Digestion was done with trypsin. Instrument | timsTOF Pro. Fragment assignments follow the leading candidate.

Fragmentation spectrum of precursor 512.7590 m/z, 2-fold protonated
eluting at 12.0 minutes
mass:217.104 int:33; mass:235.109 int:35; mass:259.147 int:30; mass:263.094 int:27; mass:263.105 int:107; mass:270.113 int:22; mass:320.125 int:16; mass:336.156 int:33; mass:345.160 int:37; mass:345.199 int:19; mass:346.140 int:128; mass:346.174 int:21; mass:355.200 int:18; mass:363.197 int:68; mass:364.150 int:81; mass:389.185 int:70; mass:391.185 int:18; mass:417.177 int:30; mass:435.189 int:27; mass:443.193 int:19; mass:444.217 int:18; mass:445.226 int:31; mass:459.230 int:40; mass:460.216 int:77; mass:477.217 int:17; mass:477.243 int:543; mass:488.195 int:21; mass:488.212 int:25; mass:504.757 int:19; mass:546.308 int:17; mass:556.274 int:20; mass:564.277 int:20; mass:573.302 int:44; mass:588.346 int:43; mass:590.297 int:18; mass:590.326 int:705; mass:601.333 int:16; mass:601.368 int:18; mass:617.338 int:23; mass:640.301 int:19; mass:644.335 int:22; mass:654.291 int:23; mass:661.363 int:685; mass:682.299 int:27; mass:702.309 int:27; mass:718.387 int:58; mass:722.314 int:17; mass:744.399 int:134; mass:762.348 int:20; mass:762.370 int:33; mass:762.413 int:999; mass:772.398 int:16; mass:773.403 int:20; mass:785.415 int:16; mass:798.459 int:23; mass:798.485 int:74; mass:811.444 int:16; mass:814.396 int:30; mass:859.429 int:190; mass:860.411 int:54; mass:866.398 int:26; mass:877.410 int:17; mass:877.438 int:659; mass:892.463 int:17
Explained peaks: y3 +STR (363.197), y4 +N (477.243), y5 +I (590.326), y6 +A (661.363), y7 +T (762.413), y8 +D (877.438), b2 +FD (263.105), b3 +T (364.150), b4 +A (435.189), y3-NH3 (346.174), y4-H2O (459.230), y4-NH3 (460.216), y5-NH3 (573.302), y6-NH3 (644.335), y7-H2O (744.399), y8-H2O (859.429), y8-NH3 (860.411), b3-H2O (346.140), b4-H2O (417.177), a2 (235.109), a3 (336.156)
Proposed sequence: FDTAINSTR
How sure: 99%
Mods: none; Theoretical neutral mass: 1023.4985 Da; Mass error: +4.8 ppm; Explained intensity: 81%; Cleavages seen: 6 of 8; Observed mass: 1023.503 Da